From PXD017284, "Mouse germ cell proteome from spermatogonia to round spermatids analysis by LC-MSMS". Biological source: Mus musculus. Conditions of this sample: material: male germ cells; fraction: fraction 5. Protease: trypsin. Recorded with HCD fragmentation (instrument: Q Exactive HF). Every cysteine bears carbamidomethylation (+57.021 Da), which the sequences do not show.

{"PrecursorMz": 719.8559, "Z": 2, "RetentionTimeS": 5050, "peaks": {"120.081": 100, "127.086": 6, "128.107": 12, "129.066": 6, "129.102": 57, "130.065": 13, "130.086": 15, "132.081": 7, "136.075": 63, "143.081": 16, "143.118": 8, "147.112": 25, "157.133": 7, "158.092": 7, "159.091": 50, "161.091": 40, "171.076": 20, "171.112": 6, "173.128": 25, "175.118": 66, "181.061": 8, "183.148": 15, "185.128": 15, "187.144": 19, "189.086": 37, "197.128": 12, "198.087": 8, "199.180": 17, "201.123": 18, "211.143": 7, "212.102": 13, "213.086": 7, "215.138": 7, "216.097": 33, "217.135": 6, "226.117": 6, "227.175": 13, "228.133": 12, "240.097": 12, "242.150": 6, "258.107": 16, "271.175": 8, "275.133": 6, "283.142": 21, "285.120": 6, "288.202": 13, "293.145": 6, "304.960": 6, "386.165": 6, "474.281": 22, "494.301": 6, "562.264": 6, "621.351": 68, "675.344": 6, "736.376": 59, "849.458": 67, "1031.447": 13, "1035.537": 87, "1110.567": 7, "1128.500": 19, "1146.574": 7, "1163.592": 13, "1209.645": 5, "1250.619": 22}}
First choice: TSSQWLDFWLR
Estimated confidence: very strong, 99%
Modified residues: none
Calculated mass: 1437.7041 Da
Matched intensity: 58%
Bond coverage: 9 of 10
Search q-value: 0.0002
From protein: DNA polymerase subunit gamma-2 (Polg2, Q9QZM2)
Species: Mus musculus
What each peak is: imm. F at 120.08, y1-17 at 158.09, imm. W at 159.09, a2 at 161.09, b2-18 at 171.08, y1 at 175.12, b2 at 189.09, int(SQ-18) at 198.09, int(SQ) at 216.10, b3-18 at 258.11, y2-17 at 271.18, y2 at 288.20, b4-18 at 386.17, y3 at 474.28, int(WLDF) at 562.26, y4 at 621.35, y5 at 736.38, y6 at 849.46, y7 at 1035.54, y8-17 at 1146.57, y8 at 1163.59, y9 at 1250.62